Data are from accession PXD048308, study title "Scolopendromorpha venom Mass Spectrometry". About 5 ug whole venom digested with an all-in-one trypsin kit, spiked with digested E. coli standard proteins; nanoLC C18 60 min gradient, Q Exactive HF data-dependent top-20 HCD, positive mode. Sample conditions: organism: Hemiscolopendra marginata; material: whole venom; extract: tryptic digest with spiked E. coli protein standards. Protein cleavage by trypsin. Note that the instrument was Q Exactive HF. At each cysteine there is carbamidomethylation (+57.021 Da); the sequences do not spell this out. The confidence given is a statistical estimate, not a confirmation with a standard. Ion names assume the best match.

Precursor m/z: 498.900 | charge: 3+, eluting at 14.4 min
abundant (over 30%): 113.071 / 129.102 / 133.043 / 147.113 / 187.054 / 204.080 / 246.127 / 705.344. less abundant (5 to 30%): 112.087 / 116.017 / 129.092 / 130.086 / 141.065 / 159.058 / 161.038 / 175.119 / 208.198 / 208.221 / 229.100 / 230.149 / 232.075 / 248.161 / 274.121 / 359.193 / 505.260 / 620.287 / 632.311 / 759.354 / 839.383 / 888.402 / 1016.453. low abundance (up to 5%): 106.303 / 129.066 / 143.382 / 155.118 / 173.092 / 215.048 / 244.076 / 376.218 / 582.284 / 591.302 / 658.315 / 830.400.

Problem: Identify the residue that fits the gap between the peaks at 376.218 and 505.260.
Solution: The gap comes to 129.042. The residue that fits is glutamate (E), residue mass 129.043.

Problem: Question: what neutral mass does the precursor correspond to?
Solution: 1493.678 Da, calculated as (m/z − 1.00728) × 3.

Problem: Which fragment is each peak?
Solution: 147.11 y1 +K; 248.16 y2 +T; 376.22 y3 +Q; 505.26 y4 +E; 620.29 y5 +D; 632.31 y11(2+); 232.08 b2 +CA; 129.10 y1-H2O; 130.09 y1-NH3; 230.15 y2-H2O; 359.19 y3-NH3; 133.04 a1; 204.08 a2; 112.09 imm R-NH3

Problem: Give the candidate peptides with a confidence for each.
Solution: CATSERGLDEQTK - confident

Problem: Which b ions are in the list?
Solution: b2.

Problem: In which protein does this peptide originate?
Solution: Cysteine-rich venom protein (A0A646QI21, Hemiscolopendra marginata), residues 24 to 36 (not unique: other genes encoding it, 5).

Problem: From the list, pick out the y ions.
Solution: y1, y2, y3, y4, y5 and y11.